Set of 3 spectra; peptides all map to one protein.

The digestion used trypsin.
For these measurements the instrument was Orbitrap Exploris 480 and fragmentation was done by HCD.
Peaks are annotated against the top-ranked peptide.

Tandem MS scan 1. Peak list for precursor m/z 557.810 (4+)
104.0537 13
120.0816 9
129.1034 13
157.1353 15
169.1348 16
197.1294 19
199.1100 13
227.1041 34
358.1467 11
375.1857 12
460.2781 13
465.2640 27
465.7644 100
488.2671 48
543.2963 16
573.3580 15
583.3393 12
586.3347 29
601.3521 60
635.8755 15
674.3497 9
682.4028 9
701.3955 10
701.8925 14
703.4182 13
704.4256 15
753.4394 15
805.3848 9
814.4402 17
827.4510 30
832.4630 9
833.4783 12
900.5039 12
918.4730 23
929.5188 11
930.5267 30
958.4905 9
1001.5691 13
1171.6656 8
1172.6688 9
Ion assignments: 583.3393 y5, 682.4028 y6 +V, 753.4394 y7 +A, 900.5039 y8 +F, 1001.5691 y9 +T, 1171.6656 y11 +GL, 586.3347 y11++, 635.8755 y12++ +V, 701.3955 y13++ +M, 814.4402 y15++ +PE, 543.2963 y15+++, 375.1857 b3 +RSM, 488.2671 b4 +I, 601.3521 b5 +L, 827.4510 b7 +PE, 958.4905 b8 +M, 129.1034 y1-H2O, 573.3580 a5, 199.1100 internal PE-CO, 227.1041 internal PE, 358.1467 internal PEM, 104.0537 imm. M, 120.0816 imm. F, 701.8925 y13++ M+1, 1172.6688 y11 M+1
Putative peptide: RSMILPEMVGLTFAVHNGKK, probability 0.99

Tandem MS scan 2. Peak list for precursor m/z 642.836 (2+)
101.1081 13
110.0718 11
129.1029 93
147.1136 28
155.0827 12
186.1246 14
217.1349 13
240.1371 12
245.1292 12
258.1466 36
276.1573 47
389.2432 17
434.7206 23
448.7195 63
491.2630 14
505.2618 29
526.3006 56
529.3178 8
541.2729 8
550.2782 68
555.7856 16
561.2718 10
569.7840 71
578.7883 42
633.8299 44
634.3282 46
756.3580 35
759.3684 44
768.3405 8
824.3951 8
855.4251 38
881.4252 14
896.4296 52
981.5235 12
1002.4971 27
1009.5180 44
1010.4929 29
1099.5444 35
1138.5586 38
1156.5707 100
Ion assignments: 147.1136 y1 +K, 276.1573 y2 +E, 389.2432 y3 +L, 526.3006 y4 +H, 756.3580 y6 +DD, 855.4251 y7 +V, 1002.4971 y8 +F, 1099.5444 y9 +P, 550.2782 y9++, 1156.5707 y10 +G, 578.7883 y10++, 186.1246 b2 +KG, 529.3178 b5 +PFV, 759.3684 b7 +DD, 896.4296 b8 +H, 448.7195 b8++, 1009.5180 b9 +L, 505.2618 b9++, 1138.5586 b10 +E, 569.7840 b10++, 129.1029 y1-H2O, 258.1466 y2-H2O, 541.2729 y9-H2O++, 561.2718 b10-NH3++, 101.1081 a1, 981.5235 a9, 633.8299 p-H2O++, 634.3282 p-NH3++, 155.0827 internal GP, 217.1349 internal PF-CO, 245.1292 internal PF, 110.0718 imm. H
Putative peptide: KGPFVDDHLEK, probability 0.99

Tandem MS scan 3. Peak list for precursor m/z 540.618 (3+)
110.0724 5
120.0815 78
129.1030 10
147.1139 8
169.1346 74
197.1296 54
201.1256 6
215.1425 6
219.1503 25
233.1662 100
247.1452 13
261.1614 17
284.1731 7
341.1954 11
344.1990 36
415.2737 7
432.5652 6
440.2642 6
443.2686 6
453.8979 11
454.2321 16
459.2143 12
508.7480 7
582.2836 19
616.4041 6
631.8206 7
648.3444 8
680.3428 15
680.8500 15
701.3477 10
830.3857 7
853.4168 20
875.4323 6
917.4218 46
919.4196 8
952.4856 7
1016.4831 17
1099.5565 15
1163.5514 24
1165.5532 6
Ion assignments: 147.1139 y1 +K, 284.1731 y2 +H, 341.1954 y3 +G, 440.2642 y4 +V, 701.3477 y6 +NM[+15.9949], 830.3857 y7 +E, 917.4218 y8 +S, 459.2143 y8++, 1016.4831 y9 +V, 508.7480 y9++, 1163.5514 y10 +F, 582.2836 y10++, 631.8206 y11++ +V, 680.3428 y12++ +P, 453.8979 y12+++, 261.1614 b2 +FI, 129.1030 y1-H2O, 853.4168 y8-CH4SO, 952.4856 y9-CH4SO, 1099.5565 y10-CH4SO, 648.3444 y12-CH4SO++, 233.1662 a2, 169.1346 internal PV-CO, 197.1296 internal PV, 219.1503 internal VF-CO, 247.1452 internal VF, 344.1990 internal PVF, 443.2686 internal PVFV, 110.0724 imm. H, 120.0815 imm. F, 454.2321 y12+++ M+1, 680.8500 y12++ M+1
Putative peptide: FIPVFVSENM[+15.9949]VGHK, probability 0.99

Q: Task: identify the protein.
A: Small ribosomal subunit protein uS19 (rpsS, A0A4P6I3I0, Solidesulfovibrio carbinolicus).

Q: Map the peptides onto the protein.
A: KGPFVDDHLEK (7-17), RSMILPEMVGLTFAVHNGKK (37-56), FIPVFVSENMVGHK (57-70).

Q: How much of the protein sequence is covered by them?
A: Sequence coverage: 45/93 residues, 48%.